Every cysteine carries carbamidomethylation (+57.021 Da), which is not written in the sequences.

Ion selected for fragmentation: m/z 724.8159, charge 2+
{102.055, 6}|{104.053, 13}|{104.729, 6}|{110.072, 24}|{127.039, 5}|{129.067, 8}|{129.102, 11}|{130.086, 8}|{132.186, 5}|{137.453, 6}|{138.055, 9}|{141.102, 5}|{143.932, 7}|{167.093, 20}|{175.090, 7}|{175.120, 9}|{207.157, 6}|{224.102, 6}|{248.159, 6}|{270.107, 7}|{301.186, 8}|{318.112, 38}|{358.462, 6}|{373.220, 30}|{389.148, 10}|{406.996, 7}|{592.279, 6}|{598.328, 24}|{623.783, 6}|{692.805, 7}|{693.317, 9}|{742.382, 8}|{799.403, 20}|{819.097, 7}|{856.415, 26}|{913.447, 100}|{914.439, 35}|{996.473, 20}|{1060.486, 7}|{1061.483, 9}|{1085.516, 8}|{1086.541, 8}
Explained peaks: {"104.053": "imm. M", "175.090": "a2", "175.120": "y1", "318.112": "b3", "373.220": "y3", "389.148": "b4", "598.328": "y6", "623.783": "y14(2+)", "742.382": "y8", "799.403": "y9", "856.415": "y10", "913.447": "y11", "1060.486": "y12", "1061.483": "y12 M+1"}
Proposed peptides: {"MADAM[+15.9949]GGGGSGPAPTR": "99%"}
Modified residues: oxidation on M5; Chemical formula: C56H93N19O22S2; Precursor error: -0.8 ppm; Backbone bonds with an ion: 10 of 15; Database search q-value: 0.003; Protein match: NAC-A/B domain-containing protein (D9Q98_000737, A0A9D4TYU6); Species: Chlorella vulgaris

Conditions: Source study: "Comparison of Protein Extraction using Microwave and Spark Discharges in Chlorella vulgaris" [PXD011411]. The sample analysed here came from Chlorella vulgaris. Pellets bead-homogenised in TRIS/NaCl/TCEP buffer with CHAPS rinse; acetone precipitation, TCEP reduction, iodoacetamide alkylation, trypsin digestion, C18 stage-tip desalting; nano-LC reversed-phase C18 245 min gradient on Q Exactive, DDA Top10 HCD, label-free. Conditions of this sample: material: whole cells; treatment: spark discharge; extract: pellet; time: directly processed. The proteins underwent trypsin digestion. Precursors were fragmented using HCD; instrument: Q Exactive.